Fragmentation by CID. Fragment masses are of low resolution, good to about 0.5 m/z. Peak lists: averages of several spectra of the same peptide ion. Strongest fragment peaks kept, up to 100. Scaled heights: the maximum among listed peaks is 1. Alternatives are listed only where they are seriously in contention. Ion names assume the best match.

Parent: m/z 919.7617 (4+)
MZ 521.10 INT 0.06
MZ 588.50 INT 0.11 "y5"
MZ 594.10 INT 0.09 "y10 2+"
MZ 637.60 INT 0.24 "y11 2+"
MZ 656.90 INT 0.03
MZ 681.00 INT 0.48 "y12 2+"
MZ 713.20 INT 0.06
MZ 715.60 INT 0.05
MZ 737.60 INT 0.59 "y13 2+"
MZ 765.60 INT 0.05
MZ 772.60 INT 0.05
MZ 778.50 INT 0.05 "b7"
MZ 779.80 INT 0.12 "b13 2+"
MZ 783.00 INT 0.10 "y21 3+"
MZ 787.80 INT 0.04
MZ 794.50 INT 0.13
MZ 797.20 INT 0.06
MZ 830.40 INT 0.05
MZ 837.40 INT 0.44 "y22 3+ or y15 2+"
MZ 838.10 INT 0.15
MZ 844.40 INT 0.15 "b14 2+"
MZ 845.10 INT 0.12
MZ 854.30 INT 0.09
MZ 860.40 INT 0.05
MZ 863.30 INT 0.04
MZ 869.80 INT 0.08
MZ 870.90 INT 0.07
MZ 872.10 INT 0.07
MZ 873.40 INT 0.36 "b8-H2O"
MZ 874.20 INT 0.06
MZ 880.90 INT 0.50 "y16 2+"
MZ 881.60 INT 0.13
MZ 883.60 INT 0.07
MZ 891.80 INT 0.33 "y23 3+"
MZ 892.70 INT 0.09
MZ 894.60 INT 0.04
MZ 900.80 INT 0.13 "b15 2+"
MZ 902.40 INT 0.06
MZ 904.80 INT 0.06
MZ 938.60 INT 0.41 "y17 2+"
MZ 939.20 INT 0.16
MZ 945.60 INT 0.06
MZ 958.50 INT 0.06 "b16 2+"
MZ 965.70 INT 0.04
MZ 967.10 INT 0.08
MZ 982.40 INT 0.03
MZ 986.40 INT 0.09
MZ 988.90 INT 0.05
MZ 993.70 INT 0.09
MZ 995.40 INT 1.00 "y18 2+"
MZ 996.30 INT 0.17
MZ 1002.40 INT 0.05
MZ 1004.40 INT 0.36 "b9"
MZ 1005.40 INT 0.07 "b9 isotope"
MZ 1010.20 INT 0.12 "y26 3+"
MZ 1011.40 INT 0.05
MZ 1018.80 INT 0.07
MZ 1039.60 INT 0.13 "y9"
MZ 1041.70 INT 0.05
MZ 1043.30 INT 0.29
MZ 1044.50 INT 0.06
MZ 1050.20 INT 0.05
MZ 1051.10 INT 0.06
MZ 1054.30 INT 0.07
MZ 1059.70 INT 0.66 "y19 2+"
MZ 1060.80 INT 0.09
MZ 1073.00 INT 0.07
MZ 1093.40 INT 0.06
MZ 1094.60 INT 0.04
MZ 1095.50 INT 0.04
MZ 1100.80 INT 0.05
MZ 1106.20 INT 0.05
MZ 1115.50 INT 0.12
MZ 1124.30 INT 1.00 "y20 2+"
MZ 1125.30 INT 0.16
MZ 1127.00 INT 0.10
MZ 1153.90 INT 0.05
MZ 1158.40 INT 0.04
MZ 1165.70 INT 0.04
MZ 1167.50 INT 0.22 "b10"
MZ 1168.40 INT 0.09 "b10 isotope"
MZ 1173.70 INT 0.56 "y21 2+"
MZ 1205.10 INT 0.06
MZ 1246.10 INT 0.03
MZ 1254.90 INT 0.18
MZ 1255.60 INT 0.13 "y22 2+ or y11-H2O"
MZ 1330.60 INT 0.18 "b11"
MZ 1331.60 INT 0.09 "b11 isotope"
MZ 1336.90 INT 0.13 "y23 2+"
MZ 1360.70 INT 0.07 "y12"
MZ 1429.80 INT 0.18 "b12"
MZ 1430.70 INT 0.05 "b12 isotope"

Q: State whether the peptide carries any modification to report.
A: No modifications to list.

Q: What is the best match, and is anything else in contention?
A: ADIHLVELLYYVEELDSSLISSFPLLKALKTR
Estimated probability: 0.99

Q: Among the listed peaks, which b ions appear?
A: b7, b9, b10, b11, b12, b13, b14, b15 and b16.

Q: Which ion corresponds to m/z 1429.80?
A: m/z 1429.80 is due to b12, that is, the first 12 residues (ADIHLVELLYYV), charge 1+.

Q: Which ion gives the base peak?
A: The peak at m/z 995.40 belongs to y18 2+, i.e. the last 18 residues (LDSSLISSFPLLKALKTR), charge 2+.